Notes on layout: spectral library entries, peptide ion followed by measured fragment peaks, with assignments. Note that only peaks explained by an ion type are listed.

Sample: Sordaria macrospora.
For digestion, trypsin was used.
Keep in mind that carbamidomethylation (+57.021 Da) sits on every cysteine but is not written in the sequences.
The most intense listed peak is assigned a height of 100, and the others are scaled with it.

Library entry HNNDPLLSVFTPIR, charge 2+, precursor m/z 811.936
<pre>
[1142.694,100] y10
[481.178,33] b4
[1371.774,25] y12
[1485.799,24] y13
[252.109,23] b2
[819.471,21] y7
[1257.722,13] y11
[932.558,11] y8
[803.422,7] parent-NH3 2+
[464.152,7] b4-NH3
[348.140,7] b3-H2O
[633.371,6] y5
[385.257,6] y3
[732.438,6] y6
[235.082,5] b2-NH3
[175.119,5] y1
[1468.778,4] y13-NH3
[802.930,4] parent-H2O 2+
[804.403,4] b7
[486.304,3] y4
[366.151,3] b3
[1045.636,3] y9
[368.229,3] y3-NH3
[344.121,3] internal NND
[120.079,3] immonium F
[463.170,3] b4-H2O
[229.093,2] internal NN
[349.127,2] b3-NH3
[1354.734,2] y12-NH3
[691.319,2] b6
</pre>
Probability correct: 0.99

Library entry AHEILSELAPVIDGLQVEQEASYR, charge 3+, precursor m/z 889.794
<pre>
[964.509,100] b9
[882.396,64] y7
[981.466,63] y8
[1109.521,48] y9
[893.475,41] b8
[1394.656,31] y12
[1279.630,27] y11
[753.352,23] y6
[780.388,21] b7
[1160.631,19] b11
[496.252,18] y4
[1092.504,17] y9-NH3
[1507.730,16] y13
[625.293,15] y5
[197.129,14] internal PV
[564.313,13] b5
[762.380,12] b7-H2O
[1091.510,12] y9-H2O
[1703.849,11] y15
[1061.558,11] b10
[946.494,10] b9-H2O
[451.229,10] b4
[1445.762,10] b14
[338.144,10] b3
[1222.603,8] y10
[286.139,6] internal IDG
[1686.831,6] y15-NH3
[310.212,6] internal PVI
[209.103,5] b2
[338.182,5] y2
[864.390,5] y7-H2O
[1273.704,5] b12
[651.346,4] b6
[1262.591,4] y11-NH3
</pre>
Probability correct: 0.99

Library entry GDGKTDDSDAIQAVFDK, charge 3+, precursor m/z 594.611
<pre>
[962.369,100] b10
[707.371,85] y6
[690.345,72] y6-NH3
[409.208,69] y3
[579.312,66] y5
[891.329,48] b9
[262.139,30] y2
[508.276,27] y4
[820.457,27] y7
[129.102,23] y1-H2O
[944.363,20] b10-H2O
[147.112,20] y1
[1075.445,12] b11
[299.171,11] internal QAV
[689.359,11] y6-H2O
[130.086,11] y1-NH3
[873.320,11] b9-H2O
[173.055,10] b2
[242.149,10] internal IQ
[446.169,10] b9 2+
[345.180,10] y6-H2O 2+
[776.301,8] b8
[340.160,8] b4-H2O
[891.492,8] y8
[313.186,7] internal AIQ
[200.103,7] internal QA
</pre>
Probability correct: 0.99

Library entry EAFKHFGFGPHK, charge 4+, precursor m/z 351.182
<pre>
[120.081,100] immonium F
[110.071,28] immonium H
[438.244,13] y4
[642.333,11] y6
[284.174,9] y2
[130.086,8] y1-NH3
[147.113,7] y1
[266.161,6] y2-H2O
[381.225,6] y3
[585.312,5] y5
[191.117,4] y3 2+
[395.211,4] y7 2+
[595.296,3] b5-H2O
</pre>
Probability correct: 0.99

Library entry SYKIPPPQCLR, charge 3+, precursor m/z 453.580
<pre>
[673.345,100] y5
[492.281,46] b4
[589.334,42] b5
[576.292,30] y4
[448.233,26] y3
[867.453,22] y7
[223.108,21] a2
[770.394,17] y6
[474.270,16] b4-H2O
[385.701,12] y6 2+
[343.696,10] b6 2+
[559.265,9] y4-NH3
[295.171,9] b5 2+
[175.118,8] y1
[656.318,7] y5-NH3
[379.197,6] b3
[337.174,5] y5 2+
[561.335,4] a5
[288.202,4] y2
[136.076,4] immonium Y
[558.282,3] y4-H2O
[251.102,3] b2
[431.205,3] y3-NH3
[571.322,3] b5-H2O
[686.384,3] b6
[386.148,3] internal PQC
</pre>
Probability correct: 0.99

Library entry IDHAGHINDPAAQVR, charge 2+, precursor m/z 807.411
<pre>
[641.372,100] y6
[973.450,25] b9
[1178.606,24] y11 13C
[870.448,22] y8
[366.176,22] b3
[983.529,20] y9
[1177.603,19] y11
[798.905,17] parent-NH3 2+
[631.295,14] b6
[437.214,10] b4
[603.302,9] a6
[494.233,8] b5
[175.119,7] y1
[693.356,6] y13 2+
[744.375,6] b7
[209.103,5] internal HA
[1120.589,5] y10
[956.431,4] b9-NH3
[756.390,4] y7
[348.167,4] b3-H2O
[1248.648,4] y12
[266.126,3] internal HAG
[409.220,3] a4
[684.850,3] y13-NH3 2+
[402.247,2] y3
[858.419,2] b8
[274.187,2] y2
</pre>
Probability correct: 0.99